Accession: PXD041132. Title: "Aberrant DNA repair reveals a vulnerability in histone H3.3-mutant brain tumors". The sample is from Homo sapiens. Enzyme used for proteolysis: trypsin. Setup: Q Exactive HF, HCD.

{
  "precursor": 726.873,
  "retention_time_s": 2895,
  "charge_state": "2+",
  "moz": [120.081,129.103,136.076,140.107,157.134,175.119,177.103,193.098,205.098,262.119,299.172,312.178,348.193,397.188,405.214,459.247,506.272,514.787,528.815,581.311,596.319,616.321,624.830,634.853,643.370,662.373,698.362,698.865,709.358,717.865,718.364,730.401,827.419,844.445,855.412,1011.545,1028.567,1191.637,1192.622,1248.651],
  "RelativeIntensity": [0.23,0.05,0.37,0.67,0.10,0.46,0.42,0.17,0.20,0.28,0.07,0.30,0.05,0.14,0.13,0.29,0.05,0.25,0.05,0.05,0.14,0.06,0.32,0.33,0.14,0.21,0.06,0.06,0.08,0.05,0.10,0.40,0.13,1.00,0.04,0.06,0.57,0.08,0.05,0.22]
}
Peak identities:
| m/z | ion |
|---|---|
| 175.12 | y1 +R |
| 312.18 | y2 +H |
| 459.25 | y3 +F |
| 643.37 | y4 +K(prop) |
| 730.40 | y5 +S |
| 844.45 | y6 +N |
| 1028.57 | y7 +K(prop) |
| 514.79 | y7++ |
| 1191.64 | y8 +Y |
| 596.32 | y8++ |
| 1248.65 | y9 +G |
| 624.83 | y9++ |
| 698.36 | y10++ +F |
| 205.10 | b2 +GF |
| 262.12 | b3 +G |
| 827.42 | y6-NH3 |
| 1011.55 | y7-NH3 |
| 506.27 | y7-NH3++ |
| 616.32 | y9-NH3++ |
| 177.10 | a2 |
| 717.87 | precursor-H2O++ |
| 718.36 | precursor-NH3++ |
| 299.17 | K(prop)N internal |
| 348.19 | YK(prop) internal |
| 405.21 | GYK(prop) internal |
| 120.08 | immonium F |
| 136.08 | immonium Y |
| 698.87 | y10++ isotope |
Peptide: GFGYK(prop)NSK(prop)FHR
Reliability: 0.90
Chemical formula: C68H97N19O17
Matched intensity: 77%
Cleavages seen: 10 of 10
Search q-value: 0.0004
Neutral mass: 1451.731 Da
Order not fixed by the main ion series: none